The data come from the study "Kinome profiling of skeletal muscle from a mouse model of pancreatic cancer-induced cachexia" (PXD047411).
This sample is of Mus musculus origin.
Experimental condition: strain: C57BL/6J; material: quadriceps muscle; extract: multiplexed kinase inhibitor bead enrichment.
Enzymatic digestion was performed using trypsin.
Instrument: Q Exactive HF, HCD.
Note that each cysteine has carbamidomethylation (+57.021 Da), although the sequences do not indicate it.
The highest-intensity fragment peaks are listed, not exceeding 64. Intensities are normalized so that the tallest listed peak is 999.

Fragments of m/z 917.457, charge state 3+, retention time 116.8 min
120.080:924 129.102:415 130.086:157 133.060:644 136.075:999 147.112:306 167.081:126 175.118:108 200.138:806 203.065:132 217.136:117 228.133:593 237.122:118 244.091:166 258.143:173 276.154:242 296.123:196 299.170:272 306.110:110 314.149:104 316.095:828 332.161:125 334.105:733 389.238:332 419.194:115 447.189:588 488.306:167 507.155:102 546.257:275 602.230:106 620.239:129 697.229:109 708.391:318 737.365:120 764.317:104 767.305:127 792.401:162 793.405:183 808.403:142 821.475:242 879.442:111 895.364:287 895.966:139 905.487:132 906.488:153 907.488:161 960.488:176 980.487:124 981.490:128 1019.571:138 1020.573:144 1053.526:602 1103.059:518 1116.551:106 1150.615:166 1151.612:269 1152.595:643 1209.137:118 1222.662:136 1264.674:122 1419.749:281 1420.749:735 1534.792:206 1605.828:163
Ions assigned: 147.112 (y1), 276.154 (y2), 389.238 (y3), 488.306 (y4), 708.391 (y6), 821.475 (y7), 1264.674 (y12), 895.966 (y17^2), 960.488 (y18^2), 1053.526 (y19^2), 1103.059 (y20^2), 1152.595 (y21^2), 1209.137 (y22^2), 203.065 (b2), 334.105 (b3), 447.189 (b4), 546.257 (b5), 1116.551 (b9), 129.102 (y1-18), 130.086 (y1-17), 258.143 (y2-18), 316.095 (b3-18), 306.110 (a3), 419.194 (a4), 332.161 (int(SMI)), 136.075 (imm Y)
Rank 1: DSMIVVWERPASDGGSEILGYVLEK (prob. 99%)
Mods: none
Formula: C122H192N30O40S
Share of listed intensity explained: 50%
Protein match: Titin (Ttn, A2ASS6)
Residues: 24540-24564
Species: Mus musculus
Measured neutral mass: 2749.349 Da
Residues the ladder does not order: D1-S2, P10-D13, G14-I18, G20-Y21